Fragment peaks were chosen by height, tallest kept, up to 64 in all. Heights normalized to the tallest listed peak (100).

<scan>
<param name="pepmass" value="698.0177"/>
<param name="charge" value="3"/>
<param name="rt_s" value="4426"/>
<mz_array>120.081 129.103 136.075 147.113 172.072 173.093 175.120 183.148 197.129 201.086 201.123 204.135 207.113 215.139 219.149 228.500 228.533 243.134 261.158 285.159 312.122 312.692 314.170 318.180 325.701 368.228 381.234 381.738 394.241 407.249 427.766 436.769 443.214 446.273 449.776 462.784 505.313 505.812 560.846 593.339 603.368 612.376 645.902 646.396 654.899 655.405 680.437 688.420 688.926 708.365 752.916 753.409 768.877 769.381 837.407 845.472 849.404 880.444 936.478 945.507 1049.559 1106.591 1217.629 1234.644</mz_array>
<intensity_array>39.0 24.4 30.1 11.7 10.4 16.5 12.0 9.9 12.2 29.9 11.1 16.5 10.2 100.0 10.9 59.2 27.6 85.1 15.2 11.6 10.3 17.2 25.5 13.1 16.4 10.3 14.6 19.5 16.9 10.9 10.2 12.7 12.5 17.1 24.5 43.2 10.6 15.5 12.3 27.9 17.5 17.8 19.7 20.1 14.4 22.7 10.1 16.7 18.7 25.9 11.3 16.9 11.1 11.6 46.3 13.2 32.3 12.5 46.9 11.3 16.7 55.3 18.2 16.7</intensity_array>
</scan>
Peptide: LEAELGNMQGLVEDFK[Carbamidomethyl]NK
ID confidence: 0.70
Alternative assignments: other, 0.30
Matched peaks:
215.139  a2
243.134  b2
1106.591  y9
936.478  y7
837.407  y6
120.081  immonium F
201.086  int(EA)
593.339  y4
708.365  y5
314.170  b3
129.103  y1-18
1217.629  y10-17
446.273  y3
1234.644  y10
1049.559  y8
173.093  int(EA-28)
261.158  y2
443.214  b4
147.113  y1
769.381  y13^2+ 13C
768.877  y13^2+
172.072  int(GN)

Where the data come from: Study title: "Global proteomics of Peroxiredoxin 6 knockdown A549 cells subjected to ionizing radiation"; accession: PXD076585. Organism of origin: Homo sapiens. Sample conditions: strain: A549; material: cells. Digested with trypsin. MS instrument: Orbitrap Exploris 480 | fragmentation: HCD.